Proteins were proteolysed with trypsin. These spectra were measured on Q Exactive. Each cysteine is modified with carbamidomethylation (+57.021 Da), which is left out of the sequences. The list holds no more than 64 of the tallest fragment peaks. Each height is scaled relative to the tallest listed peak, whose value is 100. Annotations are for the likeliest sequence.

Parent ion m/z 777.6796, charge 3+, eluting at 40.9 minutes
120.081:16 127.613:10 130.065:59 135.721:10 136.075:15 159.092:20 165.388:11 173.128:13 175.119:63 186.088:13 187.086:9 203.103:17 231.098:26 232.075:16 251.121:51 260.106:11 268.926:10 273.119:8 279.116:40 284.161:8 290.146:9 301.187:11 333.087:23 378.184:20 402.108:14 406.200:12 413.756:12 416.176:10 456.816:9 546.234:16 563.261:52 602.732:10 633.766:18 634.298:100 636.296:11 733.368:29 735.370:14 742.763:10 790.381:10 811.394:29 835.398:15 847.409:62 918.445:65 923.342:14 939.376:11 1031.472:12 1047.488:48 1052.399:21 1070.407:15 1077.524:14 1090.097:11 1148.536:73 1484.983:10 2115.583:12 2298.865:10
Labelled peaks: 175.119 [y1 +R], 290.146 [y2 +D], 563.261 [y4 +CI], 634.298 [y5 +A], 733.368 [y6 +V], 847.409 [y7 +N], 918.445 [y8 +A], 1047.488 [y9 +E], 1148.536 [y10 +T], 811.394 [y14++], 279.116 [b2 +MF], 378.184 [b3 +V], 1070.407 [b9], 273.119 [y2-NH3], 546.234 [y4-NH3], 1052.399 [b9-H2O], 251.121 [a2], 186.088 [internal AN], 203.103 [internal TE-CO], 231.098 [internal TE], 232.075 [internal AC], 260.106 [internal VC], 333.087 [internal CGD], 416.176 [internal TEAN], 120.081 [imm. F], 159.092 [imm. W]
Top hit: MFVCGDSWSITEANVACIDR (prob. 99%)
Mods: only the fixed ones | Formula: C98H151N27O33S3 | Precursor mass error: +1.7 ppm | Backbone bonds with an ion: 13 of 19 | Observed mass: 2330.017 Da | Order not fixed by the main ion series: M1-F2, C4-D6, S7-S9, C17-I18